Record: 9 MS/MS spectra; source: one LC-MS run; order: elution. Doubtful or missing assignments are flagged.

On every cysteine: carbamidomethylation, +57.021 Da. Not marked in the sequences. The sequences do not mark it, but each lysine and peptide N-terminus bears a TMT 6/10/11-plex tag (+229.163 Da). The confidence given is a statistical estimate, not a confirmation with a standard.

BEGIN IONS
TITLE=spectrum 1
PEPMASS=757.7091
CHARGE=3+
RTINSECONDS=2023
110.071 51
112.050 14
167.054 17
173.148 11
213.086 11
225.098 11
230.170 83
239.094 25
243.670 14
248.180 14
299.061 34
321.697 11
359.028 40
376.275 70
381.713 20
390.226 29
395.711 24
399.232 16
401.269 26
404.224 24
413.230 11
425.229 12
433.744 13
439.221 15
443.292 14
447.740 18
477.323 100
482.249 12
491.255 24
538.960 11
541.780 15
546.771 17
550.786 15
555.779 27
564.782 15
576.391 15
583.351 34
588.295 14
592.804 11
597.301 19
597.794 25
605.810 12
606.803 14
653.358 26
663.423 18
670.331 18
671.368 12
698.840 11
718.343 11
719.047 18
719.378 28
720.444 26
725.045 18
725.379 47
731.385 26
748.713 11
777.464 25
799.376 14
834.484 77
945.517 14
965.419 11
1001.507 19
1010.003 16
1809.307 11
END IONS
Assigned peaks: y2 477.323, cleaved tag 230.170, y7 834.484, y1 376.275, imm H 110.071, b4-H2O 583.351, b9-H3PO4++ 555.779, y5 720.444, y6 777.464, b8-H3PO4++ 491.255, b6-H2O++ 404.224, b7-H2O++ 447.740, b11-H3PO4++ 670.331, y4 663.423, parent-H3PO4+++ 725.045, y3 576.391, b15-H3PO4++ 799.376, y8-NH3 945.517, b2 443.292, b5-NH3 671.368, int SH 225.098, b6++ 413.230, b12-H3PO4++ 698.840
Putative peptide: GRASSHSS[Phospho]Q[Deamidated]TQGGGSVTK
Estimated probability: 55%
Alternative assignments: GRASSHSS[Phospho]QTQ[Deamidated]GGGSVTK (prob. 25%); GRASSHS[Phospho]SQTQGGGSVTK via the M+1 peak (prob. 5%)

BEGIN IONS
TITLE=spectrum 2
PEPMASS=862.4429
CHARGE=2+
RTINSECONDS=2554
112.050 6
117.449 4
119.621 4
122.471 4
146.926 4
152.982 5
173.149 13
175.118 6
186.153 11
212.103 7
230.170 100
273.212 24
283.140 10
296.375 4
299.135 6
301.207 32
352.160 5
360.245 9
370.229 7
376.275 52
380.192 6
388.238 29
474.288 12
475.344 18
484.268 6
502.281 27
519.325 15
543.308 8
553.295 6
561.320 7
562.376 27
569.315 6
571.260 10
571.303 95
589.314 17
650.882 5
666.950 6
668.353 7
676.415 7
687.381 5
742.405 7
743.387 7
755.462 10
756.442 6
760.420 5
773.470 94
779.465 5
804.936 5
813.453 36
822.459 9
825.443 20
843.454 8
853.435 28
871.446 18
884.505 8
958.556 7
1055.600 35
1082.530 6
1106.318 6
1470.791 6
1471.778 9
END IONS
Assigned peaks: cleaved tag 230.170, b4-H3PO4 571.303, y5 773.470, y1 376.275, parent-H3PO4++ 813.453, y8 1055.600, b1 301.207, b2 388.238, parent-H2O++ 853.435, y3 562.376, b3 502.281, a1 273.212, y2 475.344, a3 474.288, y5-H2O 755.462, int PGQ 283.140, a2 360.245, y6-NH3 884.505, int PN 212.103, y4 676.415, b5-H3PO4 668.353, y7 958.556, b2-H2O 370.229, y5-NH3 756.442, int PNS 299.135, int PGQP 380.192, b3-H2O 484.268
Putative peptide: ASNS[Phospho]PGQPNSVK
Estimated probability: 99%
Alternative assignments: none
Calculated mass: 1722.8708 Da
Error: +0.3 ppm

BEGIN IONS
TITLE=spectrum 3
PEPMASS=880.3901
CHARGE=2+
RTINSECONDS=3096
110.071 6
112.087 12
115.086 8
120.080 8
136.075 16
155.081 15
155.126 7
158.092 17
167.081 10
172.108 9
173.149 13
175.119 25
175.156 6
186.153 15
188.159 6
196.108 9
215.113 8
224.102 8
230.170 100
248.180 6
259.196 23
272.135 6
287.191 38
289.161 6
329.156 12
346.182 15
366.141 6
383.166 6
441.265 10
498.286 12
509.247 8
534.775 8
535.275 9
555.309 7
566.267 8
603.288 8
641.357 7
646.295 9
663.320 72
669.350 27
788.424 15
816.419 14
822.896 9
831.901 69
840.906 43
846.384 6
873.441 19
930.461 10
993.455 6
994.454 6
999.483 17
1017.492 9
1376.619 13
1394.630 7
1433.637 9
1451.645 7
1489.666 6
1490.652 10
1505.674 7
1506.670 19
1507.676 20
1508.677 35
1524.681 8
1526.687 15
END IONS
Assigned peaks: cleaved tag 230.170, y7 663.320, b1 287.191, b6 669.350, y1 175.119, a1 259.196, b8 873.441, b10-H3PO4 999.483, y1-NH3 158.092, imm Y 136.075, a7 788.424, int PG 155.081, y4 346.182, b7 816.419, imm R-NH3 112.087, b4 498.286, y4-NH3 329.156, b3 441.265, b9 930.461, y7-NH3 646.295, y6 566.267, y5 509.247, y2-NH3 215.113, imm F 120.080, a6 641.357, b5 555.309, y3 289.161, y11-H3PO4 M+1 994.454, y11-H3PO4 993.455, y10-H3PO4 846.384, int PGGGN 383.166, y3-NH3 272.135
Putative peptide: GPGGGNFGGS[Phospho]PGYGGGR
Estimated probability: 99%
Alternative assignments: none
Calculated mass: 1758.7678 Da
Error: -1.2 ppm

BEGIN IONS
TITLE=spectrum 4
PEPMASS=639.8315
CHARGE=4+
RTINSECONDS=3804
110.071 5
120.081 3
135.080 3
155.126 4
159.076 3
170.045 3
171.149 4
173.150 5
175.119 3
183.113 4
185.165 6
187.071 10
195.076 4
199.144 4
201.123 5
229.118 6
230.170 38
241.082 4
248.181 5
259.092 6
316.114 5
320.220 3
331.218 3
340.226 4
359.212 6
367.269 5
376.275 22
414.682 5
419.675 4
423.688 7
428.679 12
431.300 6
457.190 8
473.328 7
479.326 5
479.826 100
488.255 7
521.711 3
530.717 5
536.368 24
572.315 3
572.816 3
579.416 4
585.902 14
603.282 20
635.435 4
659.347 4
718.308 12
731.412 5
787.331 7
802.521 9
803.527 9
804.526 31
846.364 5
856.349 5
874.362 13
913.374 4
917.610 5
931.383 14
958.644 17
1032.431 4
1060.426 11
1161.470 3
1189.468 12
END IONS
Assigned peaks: y4++ 479.826, cleaved tag 230.170, y5++ 536.368, y1 376.275, b3 603.282, y4 958.644, b7-H3PO4 931.383, y6++ 585.902, b6-H3PO4 874.362, b9-H3PO4 1189.468, b4 718.308, b8-H3PO4 1060.426, int GE 187.071, b2 488.255, b5-H3PO4 787.331, y3++ 431.300, int EV 229.118, b1 359.212, int EE 259.092, int EV-CO 201.123, int GEE 316.114, y2++ 367.269, int VV 199.144, y7++ 635.435, int EE-H2O 241.082, int VV-CO 171.149, int GE-CO 159.076, a1 331.218, y4+++ 320.220
Putative peptide: EEDDS[Phospho]SGEEVVIPQKK
Estimated probability: 70%
Alternative assignments: EEDDSS[Phospho]GEEVVIPQKK (prob. 30%)

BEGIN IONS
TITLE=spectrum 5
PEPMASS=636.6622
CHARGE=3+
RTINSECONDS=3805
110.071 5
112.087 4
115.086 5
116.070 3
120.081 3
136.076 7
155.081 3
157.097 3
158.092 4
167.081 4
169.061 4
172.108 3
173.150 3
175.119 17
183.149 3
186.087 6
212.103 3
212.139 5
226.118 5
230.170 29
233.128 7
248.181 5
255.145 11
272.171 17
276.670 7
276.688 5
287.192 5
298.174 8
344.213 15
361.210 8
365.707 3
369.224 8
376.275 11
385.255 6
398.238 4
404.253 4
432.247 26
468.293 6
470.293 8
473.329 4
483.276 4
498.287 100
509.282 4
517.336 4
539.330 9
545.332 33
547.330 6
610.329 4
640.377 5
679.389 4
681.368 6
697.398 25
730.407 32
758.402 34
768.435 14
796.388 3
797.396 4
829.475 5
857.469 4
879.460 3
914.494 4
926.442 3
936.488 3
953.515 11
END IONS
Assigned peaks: b4 498.287, b6 758.402, a6 730.407, cleaved tag 230.170, y7-H3PO4 697.398, y2 272.171, y1 175.119, b2 344.213, y8-H3PO4 768.435, y2-NH3 255.145, y10-H3PO4 953.515, y5-H3PO4 539.330, a4 470.293, imm Y 136.076, y4-H3PO4 468.293, int GQ 186.087, y3 385.255, y6-H3PO4 640.377, a7 829.475, b1 287.192, b8 914.494, imm R-NH3 112.087, y1-NH3 158.092, b7 857.469, int GP 155.081, int VG 157.097, int GPG 212.103
Putative peptide: GGPGPYVGQAGTAT[Phospho]LPR
Estimated probability: 95%
Alternative assignments: none
Calculated mass: 1906.9505 Da
Error: +7.5 ppm

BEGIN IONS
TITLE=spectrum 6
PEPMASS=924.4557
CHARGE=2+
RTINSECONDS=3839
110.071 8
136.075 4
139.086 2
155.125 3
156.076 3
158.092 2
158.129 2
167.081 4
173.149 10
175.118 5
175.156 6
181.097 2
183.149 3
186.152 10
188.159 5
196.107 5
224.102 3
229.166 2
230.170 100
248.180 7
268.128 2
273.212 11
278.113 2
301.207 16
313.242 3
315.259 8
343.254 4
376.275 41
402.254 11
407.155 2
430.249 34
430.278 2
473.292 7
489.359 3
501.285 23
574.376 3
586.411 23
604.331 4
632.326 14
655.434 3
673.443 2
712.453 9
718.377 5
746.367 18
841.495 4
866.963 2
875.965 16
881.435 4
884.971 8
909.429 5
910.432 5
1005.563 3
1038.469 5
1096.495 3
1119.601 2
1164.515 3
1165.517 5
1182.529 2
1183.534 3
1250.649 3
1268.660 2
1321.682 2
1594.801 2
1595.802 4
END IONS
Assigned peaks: cleaved tag 230.170, y1 376.275, b2 430.249, y3 586.411, b3 501.285, b5 746.367, b1 301.207, b4 632.326, a1 273.212, a2 402.254, y5-H3PO4 712.453, a3 473.292, b7 1038.469, b6 M+1 910.432, b6 909.429, a5 718.377, imm Y 136.075, a6 881.435, y6-H3PO4 841.495, a4 604.331, y2 489.359, y4-H3PO4 655.434, b9-H3PO4 1164.515, int NY 278.113, int NYE 407.155
Putative peptide: AEAMNYEGS[Phospho]PIK
Estimated probability: 99%
Alternative assignments: none
Calculated mass: 1846.8942 Da
Error: +1.4 ppm

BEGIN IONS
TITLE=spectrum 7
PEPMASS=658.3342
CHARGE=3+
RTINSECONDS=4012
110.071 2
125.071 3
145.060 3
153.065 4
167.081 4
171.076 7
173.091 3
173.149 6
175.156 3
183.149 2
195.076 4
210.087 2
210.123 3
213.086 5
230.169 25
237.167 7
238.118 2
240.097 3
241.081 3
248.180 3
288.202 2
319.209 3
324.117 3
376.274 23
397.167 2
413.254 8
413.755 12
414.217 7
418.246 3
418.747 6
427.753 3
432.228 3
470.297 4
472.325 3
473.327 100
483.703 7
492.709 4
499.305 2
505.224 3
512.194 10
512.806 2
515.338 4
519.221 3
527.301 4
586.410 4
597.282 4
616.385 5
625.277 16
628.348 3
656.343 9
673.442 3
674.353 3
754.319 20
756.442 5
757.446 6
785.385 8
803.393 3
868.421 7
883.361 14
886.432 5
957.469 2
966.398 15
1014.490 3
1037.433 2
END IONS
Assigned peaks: y2 473.327, cleaved tag 230.169, y1 376.274, b4 754.319, b3 625.277, b6-H2O 966.398, b5 883.361, b2 512.194, b4-H3PO4 656.343, b5-H3PO4 785.385, y2++ 237.167, b2-H3PO4 414.217, b6-H3PO4 886.432, a3 597.282, b3-H3PO4 527.301, y3 586.410, b8-H3PO4 1014.490, y4 673.442, int TA 173.091, int GS 145.060, b1 397.167, b7-H3PO4 957.469, b7-H2O 1037.433
Putative peptide: S[Phospho]DLEETAGSTSIPK
Estimated probability: 99%
Alternative assignments: none
Calculated mass: 1971.9808 Da
Error: +0.0 ppm

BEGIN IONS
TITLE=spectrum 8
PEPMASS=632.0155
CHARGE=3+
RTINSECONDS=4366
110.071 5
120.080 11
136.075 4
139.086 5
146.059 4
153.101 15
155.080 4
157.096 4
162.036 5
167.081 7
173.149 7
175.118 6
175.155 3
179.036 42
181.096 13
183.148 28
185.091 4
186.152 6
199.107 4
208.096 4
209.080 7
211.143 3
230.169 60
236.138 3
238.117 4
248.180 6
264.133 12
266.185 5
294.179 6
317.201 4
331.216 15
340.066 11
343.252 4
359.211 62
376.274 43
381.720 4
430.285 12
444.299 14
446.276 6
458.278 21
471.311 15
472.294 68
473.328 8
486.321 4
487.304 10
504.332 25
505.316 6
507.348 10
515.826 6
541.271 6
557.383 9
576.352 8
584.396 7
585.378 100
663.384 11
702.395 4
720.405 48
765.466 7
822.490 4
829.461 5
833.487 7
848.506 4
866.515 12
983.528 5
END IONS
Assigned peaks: b3 585.378, b2 472.294, b1 359.211, cleaved tag 230.169, y4 720.405, y1 376.274, int LP-CO 183.148, y2 504.332, a1 331.216, a2 444.299, int PT-H2O 181.096, b6-H3PO4 866.515, y2-NH3 487.304, a3 557.383, b5-H2O 765.466, y5 833.487, int PT 199.107, y2-H2O 486.321, y4-H2O 702.395, int LP 211.143
Putative peptide: EILPTT[Phospho]PISEQK
Estimated probability: 70%
Alternative assignments: EILPT[Phospho]TPISEQK (prob. 30%)

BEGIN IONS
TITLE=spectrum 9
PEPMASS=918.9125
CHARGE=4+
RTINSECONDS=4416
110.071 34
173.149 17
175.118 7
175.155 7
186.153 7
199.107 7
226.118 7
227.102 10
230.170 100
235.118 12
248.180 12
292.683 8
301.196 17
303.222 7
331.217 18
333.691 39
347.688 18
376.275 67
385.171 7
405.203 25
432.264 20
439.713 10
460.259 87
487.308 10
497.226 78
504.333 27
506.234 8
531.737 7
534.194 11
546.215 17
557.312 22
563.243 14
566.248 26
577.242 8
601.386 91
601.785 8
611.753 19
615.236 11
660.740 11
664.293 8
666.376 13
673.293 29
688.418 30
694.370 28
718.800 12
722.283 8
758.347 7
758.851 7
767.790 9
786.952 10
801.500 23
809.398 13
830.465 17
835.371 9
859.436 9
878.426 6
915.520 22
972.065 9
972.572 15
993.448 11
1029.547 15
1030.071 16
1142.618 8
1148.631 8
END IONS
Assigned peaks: cleaved tag 230.170, y3 601.386, b2 460.259, b7-H3PO4++ 497.226, y1 376.275, imm H 110.071, y4 688.418, b4 694.370, y2 504.333, b5++ 405.203, y5 801.500, y13-H3PO4++ 915.520, b3 557.312, a2 432.264, b1 331.217, b4++ 347.688, b7++ 546.215, y11-H3PO4++ 830.465, y3++ 301.196, y14-H3PO4++ M+1 972.572, b5 809.398, a4 666.376, int PH 235.118, b9-H3PO4++ 660.740, b7-H3PO4 993.448, y10-H3PO4++ 786.952, int EP 227.102, b6-H3PO4++ 439.713, y2-NH3 487.308, y14-H3PO4++ 972.065, b11-H3PO4++ 767.790, b8-H3PO4++ 577.242, y3-NH3++ 292.683, int EP-CO 199.107, int PQ 226.118, a1 303.222, b6-H3PO4 878.426
Putative peptide: TEPHDS[Phospho]DCS[Phospho]VDLGISKS[Phospho]TEDLSPQK
Estimated probability: 50%
Alternative assignments: TEPHDS[Phospho]DCS[Phospho]VDLGISKST[Phospho]EDLSPQK (prob. 40%); TEPHDS[Phospho]DCS[Phospho]VDLGIS[Phospho]KSTEDLSPQK (prob. 10%)

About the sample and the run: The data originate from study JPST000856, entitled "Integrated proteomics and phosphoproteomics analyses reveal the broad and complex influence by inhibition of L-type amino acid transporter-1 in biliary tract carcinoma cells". This sample is of Homo sapiens origin. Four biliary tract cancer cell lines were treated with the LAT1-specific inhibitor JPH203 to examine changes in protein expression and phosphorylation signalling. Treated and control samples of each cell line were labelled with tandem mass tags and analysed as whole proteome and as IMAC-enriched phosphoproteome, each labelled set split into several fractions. The sample: strain: HuCCT1; material: biliary tract cancer cells; extract: IMAC phosphopeptide enrichment. For digestion, trypsin was used. Instrument = Q Exactive.